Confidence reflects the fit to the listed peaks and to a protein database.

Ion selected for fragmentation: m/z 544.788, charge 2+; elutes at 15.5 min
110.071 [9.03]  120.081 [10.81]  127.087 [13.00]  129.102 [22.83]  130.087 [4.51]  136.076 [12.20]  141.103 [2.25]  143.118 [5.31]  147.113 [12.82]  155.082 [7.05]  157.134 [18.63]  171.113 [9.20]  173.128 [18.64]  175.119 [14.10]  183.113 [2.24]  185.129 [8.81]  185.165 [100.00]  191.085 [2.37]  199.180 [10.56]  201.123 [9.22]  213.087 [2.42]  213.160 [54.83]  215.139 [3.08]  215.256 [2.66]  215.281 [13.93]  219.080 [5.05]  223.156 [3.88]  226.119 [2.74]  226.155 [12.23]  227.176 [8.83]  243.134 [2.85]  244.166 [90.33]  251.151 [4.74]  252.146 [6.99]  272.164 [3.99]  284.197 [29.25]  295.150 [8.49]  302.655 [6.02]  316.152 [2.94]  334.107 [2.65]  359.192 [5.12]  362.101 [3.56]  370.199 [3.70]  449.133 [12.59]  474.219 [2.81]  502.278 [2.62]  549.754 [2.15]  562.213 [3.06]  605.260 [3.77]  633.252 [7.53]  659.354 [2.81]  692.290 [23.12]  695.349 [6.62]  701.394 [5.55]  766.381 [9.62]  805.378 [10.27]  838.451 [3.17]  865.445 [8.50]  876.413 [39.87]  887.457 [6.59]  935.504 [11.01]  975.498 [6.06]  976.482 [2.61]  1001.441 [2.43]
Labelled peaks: 147.113 = y1; 244.166 = y2; 359.192 = y3; 474.219 = y4; 605.260 = y5; 692.290 = y6; 805.378 = y7; 876.413 = y8; 213.160 = b2; 284.197 = b3; 129.102 = y1-18; 130.087 = y1-17; 226.155 = y2-18; 185.165 = a2; 143.118 = VA-28 internal; 157.134 = AI-28 internal; 171.113 = VA internal; 173.128 = IS-28 internal; 183.113 = IS-18 internal; 185.129 = AI internal; 191.085 = SM-28 internal; 201.123 = IS internal; 213.087 = DP internal; 219.080 = SM internal; 334.107 = SMD internal; 362.101 = MDD internal; 449.133 = SMDD internal
Potential peptides: {"IVAISMDDPK": "99%"}
Mods: none
Chemical formula: C47H81N11O16S
Theoretical neutral mass: 1087.5583 Da
Share of listed intensity explained: 69%

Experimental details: The sample originates from Brachypodium distachyon. Recorded for this sample: material: leaf; health: healthy; extract: co-immunoprecipitation eluate, in-gel trypsin digest. Digestion protease: trypsin. Instrument: Q Exactive HF (fragmentation by HCD).